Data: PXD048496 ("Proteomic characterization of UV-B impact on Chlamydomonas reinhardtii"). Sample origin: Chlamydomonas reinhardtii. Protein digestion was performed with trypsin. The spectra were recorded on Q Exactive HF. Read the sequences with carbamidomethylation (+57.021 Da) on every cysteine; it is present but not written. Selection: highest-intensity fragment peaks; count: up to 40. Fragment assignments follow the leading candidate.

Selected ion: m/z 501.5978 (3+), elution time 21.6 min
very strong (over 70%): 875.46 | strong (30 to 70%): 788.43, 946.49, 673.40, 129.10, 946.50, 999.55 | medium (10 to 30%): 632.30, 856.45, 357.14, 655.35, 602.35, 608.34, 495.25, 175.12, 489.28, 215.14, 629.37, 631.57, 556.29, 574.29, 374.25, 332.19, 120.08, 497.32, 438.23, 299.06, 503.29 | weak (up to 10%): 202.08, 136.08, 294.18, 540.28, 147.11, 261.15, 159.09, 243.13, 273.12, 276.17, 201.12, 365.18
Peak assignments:
- 875.46: y8
- 788.43: y7
- 673.40: y6
- 946.50: y9
- 602.35: y5
- 175.12: y1
- 489.28: y4
- 215.14: a2
- 574.29: y11(2+)
- 374.25: y3
- 438.23: y8(2+)
- 202.08: internal-SN
- 243.13: b2
- 273.12: internal-SNA
- 201.12: internal-IS
Best match: ELISNASDALDKAR (prob. 99%)
Theoretical neutral mass: 1501.7736 Da | Mass error: -1.4 ppm | Neutral mass: 1501.772 Da